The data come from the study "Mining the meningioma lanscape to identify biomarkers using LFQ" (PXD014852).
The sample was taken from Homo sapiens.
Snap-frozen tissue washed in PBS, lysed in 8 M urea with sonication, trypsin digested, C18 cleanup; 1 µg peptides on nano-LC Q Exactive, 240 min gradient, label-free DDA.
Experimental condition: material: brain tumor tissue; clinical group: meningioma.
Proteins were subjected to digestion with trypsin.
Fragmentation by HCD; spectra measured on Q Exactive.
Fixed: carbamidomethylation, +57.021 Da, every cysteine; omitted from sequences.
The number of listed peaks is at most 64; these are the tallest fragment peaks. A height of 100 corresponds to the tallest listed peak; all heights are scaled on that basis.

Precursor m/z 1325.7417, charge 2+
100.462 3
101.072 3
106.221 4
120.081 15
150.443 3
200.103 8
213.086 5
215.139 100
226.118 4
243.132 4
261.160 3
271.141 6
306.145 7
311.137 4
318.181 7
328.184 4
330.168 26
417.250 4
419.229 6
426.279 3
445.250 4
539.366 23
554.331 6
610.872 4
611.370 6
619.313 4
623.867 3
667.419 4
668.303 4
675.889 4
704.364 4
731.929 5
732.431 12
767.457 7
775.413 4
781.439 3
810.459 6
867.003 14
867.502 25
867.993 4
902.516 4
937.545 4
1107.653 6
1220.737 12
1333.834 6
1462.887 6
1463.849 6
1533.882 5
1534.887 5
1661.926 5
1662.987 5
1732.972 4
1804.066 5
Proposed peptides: {"IGLVRPGTALELLEAQAATGFIVDPV": 0.90}
Modifications: none
Elemental formula: C121H200N30O36
Monoisotopic mass: 2649.4742 Da
Precursor mass error: -2.0 ppm
Intensity explained: 75%
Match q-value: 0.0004
From protein: Desmoplakin (DSP, P15924)
Location: 2280-2305
Species: Homo sapiens
Order not fixed by the main ion series: I1-R5, P6-E11, T19-V23, P25-V26
Fragment ions: 101.07 imm(Q); 120.08 imm(F); 200.10 int(AQ); 213.09 int(DP); 215.14 y2; 243.13 int(LE); 261.16 int(FI); 271.14 int(AQA); 306.15 int(TGF); 318.18 int(GFI); 330.17 y3; 417.25 int(GFIV); 419.23 int(TGFI); 539.37 b5; 667.42 b13^2; 731.93 b14^2; 767.46 b15^2; 867.00 b17^2; 867.50 b17^2 iso1; 902.52 b18^2; 1107.65 b11; 1220.74 b12; 1333.83 b13; 1462.89 b14; 1533.88 b15; 1534.89 b15 iso1; 1661.93 b16; 1732.97 b17; 1804.07 b18